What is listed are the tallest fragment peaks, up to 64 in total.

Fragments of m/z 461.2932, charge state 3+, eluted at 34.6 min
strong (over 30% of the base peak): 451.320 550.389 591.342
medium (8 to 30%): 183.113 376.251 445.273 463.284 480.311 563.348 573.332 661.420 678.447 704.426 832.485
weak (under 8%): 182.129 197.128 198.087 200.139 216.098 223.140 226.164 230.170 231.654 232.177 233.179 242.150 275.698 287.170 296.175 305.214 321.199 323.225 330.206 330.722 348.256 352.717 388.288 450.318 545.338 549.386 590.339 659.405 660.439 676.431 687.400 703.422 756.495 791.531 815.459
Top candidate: [TMTpro]-ASQIQVK[TMTpro]
Assignment confidence: 0.99
Lower-ranked matches: none
Mods: a TMTpro tag on the N-terminus and a TMTpro tag on K7
Formula: C49[13C]14H110N12[15N]4O17
Explained intensity: 83%
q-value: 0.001
Source protein: Spectrin alpha chain, non-erythrocytic 1 (Sptan1, P16546)
Specificity: one end was not made by the enzyme
Order not shown by the fragments: none
Ion assignments: y1 = 451.320, y1++ = 226.164, y2 = 550.389, y2++ = 275.698, y3 = 678.447, y4 = 791.531, b1 = 376.251, b2 = 463.284, b3 = 591.342, b4 = 704.426, b5 = 832.485, y3-H2O = 660.439, y3-NH3 = 661.420, b2-H2O = 445.273, b3-H2O = 573.332, b4-NH3 = 687.400, b5-NH3 = 815.459, a1 = 348.256, a3 = 563.348, a4 = 676.431, int. SQ-H2O = 198.087, int. SQ = 216.098, int. QI = 242.150, cleaved tag = 305.214

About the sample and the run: Taxonomy: Mus musculus. Sample conditions: extract: streptavidin-enriched biotinylated proteins; fraction: fraction 8. The protease here was trypsin. The experiment used HCD for fragmentation.